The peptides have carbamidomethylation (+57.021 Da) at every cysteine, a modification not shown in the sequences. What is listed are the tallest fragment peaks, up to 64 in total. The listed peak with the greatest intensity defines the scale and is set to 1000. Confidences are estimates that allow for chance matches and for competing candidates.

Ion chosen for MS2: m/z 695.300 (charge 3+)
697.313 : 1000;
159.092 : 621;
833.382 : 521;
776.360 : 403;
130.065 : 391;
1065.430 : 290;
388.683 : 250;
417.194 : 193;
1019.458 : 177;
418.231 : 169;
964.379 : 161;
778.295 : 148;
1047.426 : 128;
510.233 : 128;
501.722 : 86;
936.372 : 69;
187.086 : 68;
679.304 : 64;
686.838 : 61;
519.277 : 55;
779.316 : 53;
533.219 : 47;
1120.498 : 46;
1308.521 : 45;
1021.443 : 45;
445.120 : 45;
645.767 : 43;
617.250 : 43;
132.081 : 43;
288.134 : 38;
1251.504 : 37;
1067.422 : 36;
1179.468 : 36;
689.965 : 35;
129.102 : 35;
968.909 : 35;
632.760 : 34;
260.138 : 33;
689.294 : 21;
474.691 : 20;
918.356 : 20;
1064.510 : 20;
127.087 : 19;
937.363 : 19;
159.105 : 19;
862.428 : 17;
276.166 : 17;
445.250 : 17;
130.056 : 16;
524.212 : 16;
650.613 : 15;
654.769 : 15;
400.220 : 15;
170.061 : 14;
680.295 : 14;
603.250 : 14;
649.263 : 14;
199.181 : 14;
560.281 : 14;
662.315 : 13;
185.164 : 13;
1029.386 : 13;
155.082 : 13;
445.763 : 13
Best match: KGSECSEWTWGPCTPSSK
Confidence: 0.99
Runners-up: -
Mods: only the fixed ones; Elemental formula: C88H130N24O31S2; Calculated mass: 2082.8775 Da; Explained intensity: 63%; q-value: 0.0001; Organism: Rattus norvegicus; Residues the ladder does not order: K1-S6, P15-K18
Labelled peaks:
418.231: y4
519.277: y5
260.138: y5^2+
679.304: y6
776.360: y7
388.683: y7^2+
833.382: y8
417.194: y8^2+
1019.458: y9
510.233: y9^2+
1120.498: y10
649.263: b6
778.295: b7
964.379: b8
1065.430: b9
533.219: b9^2+
1251.504: b10
1308.521: b11
654.769: b11^2+
129.102: y1-18
400.220: y4-18
501.722: y9-17^2+
1047.426: b9-18
524.212: b9-18^2+
617.250: b10-18^2+
645.767: b11-18^2+
689.294: precursor-18^3+
127.087: internal-GP-28
155.082: internal-GP
288.134: internal-WT
159.092: imm. W

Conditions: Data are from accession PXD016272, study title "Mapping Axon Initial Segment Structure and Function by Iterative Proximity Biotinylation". The sample was prepared from Rattus norvegicus. Biotin-treated DIV14 neurons expressing BirA* fusions; streptavidin bead capture, on-bead reduction, alkylation and trypsin digestion, C18 ZipTip cleanup; nanoLC on 15-cm EasySpray C18, 90-min gradient, Q Exactive Plus data-dependent top-10 HCD, spectral counting. Recorded for this sample: strain: Sprague-Dawley; material: primary hippocampal neurons; extract: streptavidin pull-down of biotinylated proteins. Proteolysis: trypsin. For these spectra the fragmentation method was HCD.